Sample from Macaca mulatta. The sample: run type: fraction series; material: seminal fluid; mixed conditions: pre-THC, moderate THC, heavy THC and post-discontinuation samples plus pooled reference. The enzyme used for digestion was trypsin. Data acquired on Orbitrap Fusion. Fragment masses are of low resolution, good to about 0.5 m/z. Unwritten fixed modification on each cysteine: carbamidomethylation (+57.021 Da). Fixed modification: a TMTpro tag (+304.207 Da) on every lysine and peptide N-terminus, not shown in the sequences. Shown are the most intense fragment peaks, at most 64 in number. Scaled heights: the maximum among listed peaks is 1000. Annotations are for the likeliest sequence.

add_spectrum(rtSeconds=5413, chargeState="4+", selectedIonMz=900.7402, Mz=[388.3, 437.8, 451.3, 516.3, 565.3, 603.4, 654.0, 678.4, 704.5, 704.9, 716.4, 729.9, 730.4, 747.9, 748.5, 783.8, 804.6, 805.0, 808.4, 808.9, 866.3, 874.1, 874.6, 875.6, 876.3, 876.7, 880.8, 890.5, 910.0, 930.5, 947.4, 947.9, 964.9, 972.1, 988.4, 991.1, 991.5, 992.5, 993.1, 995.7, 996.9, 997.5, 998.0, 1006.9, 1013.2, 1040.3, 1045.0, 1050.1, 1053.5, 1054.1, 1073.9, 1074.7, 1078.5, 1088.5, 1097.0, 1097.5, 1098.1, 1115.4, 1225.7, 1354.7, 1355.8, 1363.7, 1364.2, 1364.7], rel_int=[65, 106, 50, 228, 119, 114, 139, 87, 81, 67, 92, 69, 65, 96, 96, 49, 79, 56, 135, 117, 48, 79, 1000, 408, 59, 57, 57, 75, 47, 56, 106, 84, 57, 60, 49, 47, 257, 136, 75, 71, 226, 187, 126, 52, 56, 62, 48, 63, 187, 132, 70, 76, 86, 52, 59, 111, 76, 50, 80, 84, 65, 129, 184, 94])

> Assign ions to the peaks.
874.6 y5 | 875.6 y5 13C | 991.5 b6 | 996.9 b14++ | 1053.5 b15++ | 654.0 y6++ | 992.5 b6 13C | 808.4 b11++ | 1363.7 b18++ | 565.3 y2 | 1097.5 b16++ | 947.4 b13++ | 437.8 y5++ | 747.9 y8++ | 678.4 y3 | 1078.5 b7 | 1354.7 b9 | 704.5 y7++ | 1225.7 b8 | 804.6 y9++ | 993.1 y12++ | 1355.8 b9 13C | 451.3 y1

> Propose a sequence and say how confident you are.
{"TTQENISFENM(ox)YDVLSTKPVLNK": "99%"}